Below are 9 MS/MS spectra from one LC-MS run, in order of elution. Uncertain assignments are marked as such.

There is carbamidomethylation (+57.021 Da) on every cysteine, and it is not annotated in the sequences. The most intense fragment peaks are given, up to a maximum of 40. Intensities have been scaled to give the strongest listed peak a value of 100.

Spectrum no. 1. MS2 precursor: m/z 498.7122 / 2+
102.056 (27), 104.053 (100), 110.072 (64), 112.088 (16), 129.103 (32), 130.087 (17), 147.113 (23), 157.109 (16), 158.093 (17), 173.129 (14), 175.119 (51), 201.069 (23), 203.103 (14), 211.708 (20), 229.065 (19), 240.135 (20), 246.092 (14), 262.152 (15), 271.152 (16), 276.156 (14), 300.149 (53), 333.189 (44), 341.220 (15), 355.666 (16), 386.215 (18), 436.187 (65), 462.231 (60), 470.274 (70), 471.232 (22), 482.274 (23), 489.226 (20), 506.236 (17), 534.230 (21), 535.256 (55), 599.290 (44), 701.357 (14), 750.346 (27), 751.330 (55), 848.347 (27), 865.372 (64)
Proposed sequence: MNSQ(deam)VCEK
Probability: 99%
Chemical formula: C38H65N11O16S2
Ion assignments: {"immonium E": 102.056, "immonium M": 104.053, "y_1-18": 129.103, "y_1-17": 130.087, "y_1": 147.113, "b_2-17": 229.065, "b_2": 246.092, "y_2": 276.156, "y_3": 436.187, "y_4": 535.256, "y_6": 751.330, "y_7-17": 848.347, "y_7": 865.372}

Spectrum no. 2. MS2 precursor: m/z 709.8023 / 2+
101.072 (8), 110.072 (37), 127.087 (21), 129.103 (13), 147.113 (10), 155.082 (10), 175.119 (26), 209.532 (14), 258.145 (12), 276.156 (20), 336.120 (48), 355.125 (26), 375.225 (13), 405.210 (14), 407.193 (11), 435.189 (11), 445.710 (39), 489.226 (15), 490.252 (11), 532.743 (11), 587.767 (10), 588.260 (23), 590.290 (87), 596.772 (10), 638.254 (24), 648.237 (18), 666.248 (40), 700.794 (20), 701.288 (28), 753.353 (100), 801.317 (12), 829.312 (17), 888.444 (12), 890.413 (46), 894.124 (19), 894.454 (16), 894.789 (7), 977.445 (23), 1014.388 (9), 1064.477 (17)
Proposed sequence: (pyro)-QDQSSHYGQTER
Probability: 99%
Chemical formula: C57H83N19O24
Ion assignments: {"immonium Q": 101.072, "immonium H": 110.072, "y_1": 175.119, "b_3": 355.125, "y_3": 405.210, "y_7^2": 445.710, "y_8^2": 489.226, "y_9^2": 532.743, "y_10-18^2": 587.767, "y_10-17^2": 588.260, "y_5": 590.290, "y_10^2": 596.772, "a_6": 638.254, "b_6-18": 648.237, "b_6": 666.248, "precursor-18^2": 700.794, "precursor-17^2": 701.288, "y_6": 753.353, "a_7": 801.317, "b_7": 829.312, "y_7": 890.413, "y_8": 977.445, "b_9": 1014.388, "y_9": 1064.477}

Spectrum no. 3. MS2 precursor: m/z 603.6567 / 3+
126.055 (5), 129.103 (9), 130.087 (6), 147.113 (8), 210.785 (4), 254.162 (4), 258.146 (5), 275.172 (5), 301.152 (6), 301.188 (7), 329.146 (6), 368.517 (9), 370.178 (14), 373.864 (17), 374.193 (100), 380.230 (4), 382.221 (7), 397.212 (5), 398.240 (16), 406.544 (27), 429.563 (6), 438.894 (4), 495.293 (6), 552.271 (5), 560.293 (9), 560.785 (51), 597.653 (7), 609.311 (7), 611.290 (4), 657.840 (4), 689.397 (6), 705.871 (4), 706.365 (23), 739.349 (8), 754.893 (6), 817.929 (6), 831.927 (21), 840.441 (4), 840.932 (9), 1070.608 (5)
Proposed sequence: RPQGGN(deam)QPQRPPPPPGK
Probability: 65%
Other contenders: RPQGGNQ(deam)PQRPPPPPGK (15%); RPQ(deam)GGNQPQRPPPPPGK (15%)
The site of the modification is ambiguous.
Ion assignments under the best match: {"y_1-18": 129.103, "y_1-17": 130.087, "y_1": 147.113, "b_2": 254.162, "y_3": 301.188, "b_7^2": 370.178, "y_4-18": 380.230, "b_3": 382.221, "y_4": 398.240, "y_5": 495.293, "b_10-17^2": 552.271, "b_10^2": 560.785, "precursor-18^3": 597.653, "b_11^2": 609.311, "b_6": 611.290, "b_12^2": 657.840, "y_7": 689.397, "b_13^2": 706.365, "b_7": 739.349, "b_14^2": 754.893, "b_16^2": 831.927, "y_10": 1070.608}

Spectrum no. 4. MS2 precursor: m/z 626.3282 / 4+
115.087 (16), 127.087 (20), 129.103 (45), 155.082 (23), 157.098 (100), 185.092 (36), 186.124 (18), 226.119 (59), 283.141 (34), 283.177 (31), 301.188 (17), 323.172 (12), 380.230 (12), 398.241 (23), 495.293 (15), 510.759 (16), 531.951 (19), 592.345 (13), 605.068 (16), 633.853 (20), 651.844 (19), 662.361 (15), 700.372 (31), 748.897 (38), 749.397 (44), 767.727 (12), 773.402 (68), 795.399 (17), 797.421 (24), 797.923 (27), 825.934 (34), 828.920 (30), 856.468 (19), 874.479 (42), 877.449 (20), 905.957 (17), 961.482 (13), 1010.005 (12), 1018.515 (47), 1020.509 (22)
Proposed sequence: SPPGKPQGPPQQ(deam)EGNKPQGPPPPGK
Probability: 45%
Other contenders: SPPGKPQGPPQ(deam)QEGNKPQGPPPPGK (40%); something unlisted (15%)
The site of the modification is ambiguous.
Ion assignments under the best match: {"PG-28 internal": 127.087, "y_1-18": 129.103, "PG internal": 155.082, "a_2": 157.098, "b_2": 185.092, "y_2-18": 186.124, "PQ internal": 226.119, "PQG internal": 283.141, "y_3-18": 283.177, "y_3": 301.188, "PPQ internal": 323.172, "y_4-18": 380.230, "y_4": 398.241, "y_5": 495.293, "y_6": 592.345, "y_13^2": 651.844, "b_8": 749.397, "y_23^3": 773.402, "y_16^2": 828.920, "y_9": 874.479, "y_17^2": 877.449, "y_18^2": 905.957, "y_19-17^2": 961.482, "y_20-17^2": 1010.005, "y_20^2": 1018.515}

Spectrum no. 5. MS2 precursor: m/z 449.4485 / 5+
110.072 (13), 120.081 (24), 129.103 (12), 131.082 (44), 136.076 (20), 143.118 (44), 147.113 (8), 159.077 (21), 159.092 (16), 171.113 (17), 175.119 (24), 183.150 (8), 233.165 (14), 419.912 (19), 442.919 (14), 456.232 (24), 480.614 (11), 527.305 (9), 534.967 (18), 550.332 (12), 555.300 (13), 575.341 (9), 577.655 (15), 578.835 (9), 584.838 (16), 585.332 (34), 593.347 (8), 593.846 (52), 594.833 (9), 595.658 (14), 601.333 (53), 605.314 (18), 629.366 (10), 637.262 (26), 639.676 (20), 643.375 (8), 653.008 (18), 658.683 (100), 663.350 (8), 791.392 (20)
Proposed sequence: AVVGDAQYHHFRHRLPLAR
Probability: 90%
Chemical formula: C101H155N35O24
Ion assignments: {"immonium H": 110.072, "immonium F": 120.081, "immonium Y": 136.076, "a_2": 143.118, "b_2": 171.113, "y_1": 175.119, "y_11^3": 480.614, "y_12^3": 534.967, "y_13^3": 577.655, "y_14^3": 601.333, "y_15^3": 639.676, "y_10-17^2": 643.375, "y_16^3": 658.683}

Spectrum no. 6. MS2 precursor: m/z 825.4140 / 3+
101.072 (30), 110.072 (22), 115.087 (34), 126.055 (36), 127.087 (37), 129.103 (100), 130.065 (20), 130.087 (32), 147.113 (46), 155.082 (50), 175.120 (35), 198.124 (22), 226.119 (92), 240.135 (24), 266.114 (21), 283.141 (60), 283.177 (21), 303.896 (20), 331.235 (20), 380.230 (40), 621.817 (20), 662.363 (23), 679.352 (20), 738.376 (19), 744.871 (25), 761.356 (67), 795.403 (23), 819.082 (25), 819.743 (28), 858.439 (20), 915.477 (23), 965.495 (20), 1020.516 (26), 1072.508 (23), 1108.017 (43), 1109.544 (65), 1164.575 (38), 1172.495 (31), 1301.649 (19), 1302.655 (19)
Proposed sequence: KQCQTLQ(deam)VSVADAEQRGENALK
Probability: 40%
Other contenders: KQCQTLQVSVADAEQRGEN(deam)ALK (30%); KQCQTLQVSVADAEQ(deam)RGENALK (15%)
The site of the modification is ambiguous.
Ion assignments under the best match: {"immonium Q": 101.072, "y_1-18": 129.103, "y_1-17": 130.087, "y_1": 147.113, "b_2-17": 240.135, "y_3": 331.235, "precursor-17^3": 819.743, "y_16^2": 858.439, "y_18^2": 965.495, "y_19-18^2": 1020.516, "b_19^2": 1072.508, "b_20^2": 1108.017, "y_20^2": 1109.544, "b_21^2": 1164.575, "y_12": 1301.649, "y_12 iso1": 1302.655}

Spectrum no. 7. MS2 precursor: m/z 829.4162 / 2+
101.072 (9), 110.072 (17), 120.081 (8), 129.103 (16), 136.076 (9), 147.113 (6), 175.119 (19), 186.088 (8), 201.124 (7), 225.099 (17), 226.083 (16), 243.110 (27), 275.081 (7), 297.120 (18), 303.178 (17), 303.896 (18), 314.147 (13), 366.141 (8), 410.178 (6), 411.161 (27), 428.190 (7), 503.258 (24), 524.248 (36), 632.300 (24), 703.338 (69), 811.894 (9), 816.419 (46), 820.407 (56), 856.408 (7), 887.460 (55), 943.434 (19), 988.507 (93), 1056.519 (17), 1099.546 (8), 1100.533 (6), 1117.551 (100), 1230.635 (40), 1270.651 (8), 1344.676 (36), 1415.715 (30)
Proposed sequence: QNANLQ(deam)TAIAEAEQR
Probability: 99%
Chemical formula: C67H112N22O27
Ion assignments: {"a_1": 101.072, "y_1": 175.119, "NA internal": 186.088, "b_2-18": 225.099, "b_2-17": 226.083, "b_2": 243.110, "b_3-17": 297.120, "y_2": 303.178, "b_3": 314.147, "b_4-18": 410.178, "b_4-17": 411.161, "b_4": 428.190, "y_4": 503.258, "b_5-17": 524.248, "y_5": 632.300, "y_6": 703.338, "y_7": 816.419, "precursor-18^2": 820.407, "y_8": 887.460, "y_9": 988.507, "y_10-18": 1099.546, "y_10-17": 1100.533, "y_10": 1117.551, "y_11": 1230.635, "y_12": 1344.676, "y_13": 1415.715}

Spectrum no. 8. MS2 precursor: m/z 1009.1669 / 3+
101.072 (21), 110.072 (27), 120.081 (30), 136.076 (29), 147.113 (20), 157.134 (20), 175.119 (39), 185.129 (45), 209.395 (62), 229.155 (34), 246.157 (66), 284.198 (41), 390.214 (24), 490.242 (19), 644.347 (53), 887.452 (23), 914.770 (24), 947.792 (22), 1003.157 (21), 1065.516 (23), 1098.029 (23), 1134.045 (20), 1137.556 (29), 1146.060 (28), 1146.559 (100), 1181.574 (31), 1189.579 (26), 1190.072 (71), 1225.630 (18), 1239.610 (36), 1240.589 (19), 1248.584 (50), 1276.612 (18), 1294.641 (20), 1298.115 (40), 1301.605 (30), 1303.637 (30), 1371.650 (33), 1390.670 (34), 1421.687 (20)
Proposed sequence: ALVFVDNHDNQ(deam)RGHGAGGASILTFWDAR
Probability: 65%
Other contenders: ALVFVDNHDN(deam)QRGHGAGGASILTFWDAR (25%)
The site of the modification is ambiguous.
Ion assignments under the best match: {"immonium H": 110.072, "immonium F": 120.081, "a_2": 157.134, "y_1": 175.119, "b_2": 185.129, "y_2": 246.157, "b_3": 284.198, "y_25^3": 914.770, "y_26^3": 947.792, "precursor-18^3": 1003.157, "y_20^2": 1065.516, "y_21^2": 1134.045, "y_23^2": 1248.584, "y_24^2": 1298.115, "y_25^2": 1371.650, "b_26^2": 1390.670}

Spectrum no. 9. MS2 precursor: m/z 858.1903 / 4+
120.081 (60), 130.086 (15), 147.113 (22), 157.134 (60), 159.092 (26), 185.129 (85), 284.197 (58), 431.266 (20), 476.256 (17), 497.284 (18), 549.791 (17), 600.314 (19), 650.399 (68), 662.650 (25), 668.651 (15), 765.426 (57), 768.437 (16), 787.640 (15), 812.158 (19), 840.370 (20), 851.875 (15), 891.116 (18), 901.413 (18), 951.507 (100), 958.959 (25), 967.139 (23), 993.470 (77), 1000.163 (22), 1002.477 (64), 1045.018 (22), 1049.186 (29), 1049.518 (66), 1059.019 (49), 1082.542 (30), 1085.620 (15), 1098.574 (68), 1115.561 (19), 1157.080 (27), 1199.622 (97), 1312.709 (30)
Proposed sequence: ALVFVDNHDNQRGHGAGGASILTFWDARLYK isolated at M+1
Probability: 90%
Chemical formula: C154H230N46O44
Ion assignments: {"immonium F": 120.081, "y_1-17": 130.086, "y_1": 147.113, "a_2": 157.134, "immonium W": 159.092, "b_2": 185.129, "b_3": 284.197, "b_4": 431.266, "y_7^2": 476.256, "y_8^2": 549.791, "y_9^2": 600.314, "y_5": 650.399, "b_20^3": 668.651, "y_6": 765.426, "y_7": 951.507, "b_19^2": 958.959, "y_26^3": 967.139, "y_27^3": 1000.163, "b_20^2": 1002.477, "y_28^3": 1049.186, "y_28^3 iso1": 1049.518, "b_21^2": 1059.019, "y_8": 1098.574, "b_22^2": 1115.561, "b_23-18^2": 1157.080, "y_9": 1199.622, "y_10": 1312.709}

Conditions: The biological material was derived from Homo sapiens. Conditions of this sample: material: stimulated saliva; extract: LysC and trypsin digest; method: nano-LC C18 reversed phase, Q Exactive HF, top12 DDA HCD. Enzyme used for proteolysis: trypsin. The experiment used HCD for fragmentation.